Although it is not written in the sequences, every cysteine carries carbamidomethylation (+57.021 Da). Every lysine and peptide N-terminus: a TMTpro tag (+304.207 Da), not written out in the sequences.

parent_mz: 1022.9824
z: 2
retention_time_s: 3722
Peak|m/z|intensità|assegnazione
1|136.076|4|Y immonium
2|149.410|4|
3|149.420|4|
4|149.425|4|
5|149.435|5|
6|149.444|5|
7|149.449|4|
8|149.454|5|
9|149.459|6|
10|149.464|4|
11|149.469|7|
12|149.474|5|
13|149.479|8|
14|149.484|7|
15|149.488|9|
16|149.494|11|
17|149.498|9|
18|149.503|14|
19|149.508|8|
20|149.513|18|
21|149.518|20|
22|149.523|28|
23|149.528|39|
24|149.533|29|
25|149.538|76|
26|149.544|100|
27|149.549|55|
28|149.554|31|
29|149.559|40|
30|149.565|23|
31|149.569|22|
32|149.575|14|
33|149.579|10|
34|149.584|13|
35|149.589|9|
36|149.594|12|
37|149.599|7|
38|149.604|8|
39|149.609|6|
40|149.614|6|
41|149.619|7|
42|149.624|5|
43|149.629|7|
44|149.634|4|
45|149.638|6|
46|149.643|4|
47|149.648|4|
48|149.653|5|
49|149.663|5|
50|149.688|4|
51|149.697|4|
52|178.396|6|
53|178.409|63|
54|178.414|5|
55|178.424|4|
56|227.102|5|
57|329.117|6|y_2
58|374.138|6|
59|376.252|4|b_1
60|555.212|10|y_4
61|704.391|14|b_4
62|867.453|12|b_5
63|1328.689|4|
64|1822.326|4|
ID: AVNDYPSLYYPEM(+15.99)Y
Posterior probability: 0.30
Other contenders: -
Measured neutral mass: 2043.950 Da

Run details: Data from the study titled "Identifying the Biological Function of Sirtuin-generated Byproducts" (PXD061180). Origin (species): Homo sapiens. Sample conditions: strain: HCT116; material: cell lysate; extract: soluble fraction after 48-58 °C heat gradient; multiplexed treatments: water control, O-acetyl-ADP-ribose, ADP-ribose, nicotinamide, NAD, AMP (1 mM each). Enzyme used for proteolysis: trypsin. For these measurements the instrument was Orbitrap Fusion Lumos and fragmentation was done by HCD.